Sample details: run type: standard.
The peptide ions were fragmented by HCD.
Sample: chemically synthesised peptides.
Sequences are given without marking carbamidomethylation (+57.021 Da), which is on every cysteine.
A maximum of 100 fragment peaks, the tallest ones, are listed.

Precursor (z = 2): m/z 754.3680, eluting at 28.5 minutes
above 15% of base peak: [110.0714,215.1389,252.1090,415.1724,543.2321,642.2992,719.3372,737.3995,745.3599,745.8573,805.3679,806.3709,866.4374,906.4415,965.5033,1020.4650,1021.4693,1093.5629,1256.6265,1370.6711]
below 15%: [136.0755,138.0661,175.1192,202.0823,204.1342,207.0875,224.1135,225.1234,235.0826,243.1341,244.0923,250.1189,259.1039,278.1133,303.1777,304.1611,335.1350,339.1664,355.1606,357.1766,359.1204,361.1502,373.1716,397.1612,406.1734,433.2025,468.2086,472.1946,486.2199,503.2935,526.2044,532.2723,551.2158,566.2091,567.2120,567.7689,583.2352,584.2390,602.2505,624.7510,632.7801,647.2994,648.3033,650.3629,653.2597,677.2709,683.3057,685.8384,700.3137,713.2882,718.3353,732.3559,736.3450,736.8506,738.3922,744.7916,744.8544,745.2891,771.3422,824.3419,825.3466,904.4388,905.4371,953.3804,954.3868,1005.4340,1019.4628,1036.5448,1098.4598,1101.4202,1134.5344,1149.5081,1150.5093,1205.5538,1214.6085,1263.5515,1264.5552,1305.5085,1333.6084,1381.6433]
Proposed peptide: HNYGAVESFTVQR
Conf.: 99%
Modifications: none; Calculated mass: 1506.7215 Da; Mass error: -0.1 ppm; Bonds covered: 11 of 12; Stretches of unproven order: T10-V11
Fragment matches:
110.0714 → immonium H
136.0755 → immonium Y
175.1192 → y(1)
224.1135 → a(2)
235.0826 → b(2)-NH3
250.1189 → int NY-CO
252.1090 → b(2)
278.1133 → int NY
303.1777 → y(2)
335.1350 → int NYG
397.1612 → b(3)-H2O
406.1734 → int NYGA
415.1724 → b(3)
472.1946 → b(4)
503.2935 → y(4)
526.2044 → b(5)-NH3
543.2321 → b(5)
642.2992 → b(6)
650.3629 → y(5)
685.8384 → y(12)^2
737.3995 → y(6)
745.3599 → prec-H2O^2
745.8573 → prec-NH3^2
771.3422 → b(7)
866.4374 → y(7)
965.5033 → y(8)
1005.4340 → b(9)
1036.5448 → y(9)
1093.5629 → y(10)
1205.5538 → b(11)
1256.6265 → y(11)
1333.6084 → b(12)
1370.6711 → y(12)
Likely interfering peptide: ELNEDVSADVEER (2+), giving b(2) 243.1341, y(2) 304.1611, b(3) 357.1766, y(3) 433.2025, b(4) 486.2199, y(4) 532.2723, y(5) 647.2994, b(6) 700.3137, y(6) 718.3353, y(7) 805.3679, y(8) 904.4388, y(9) 1019.4628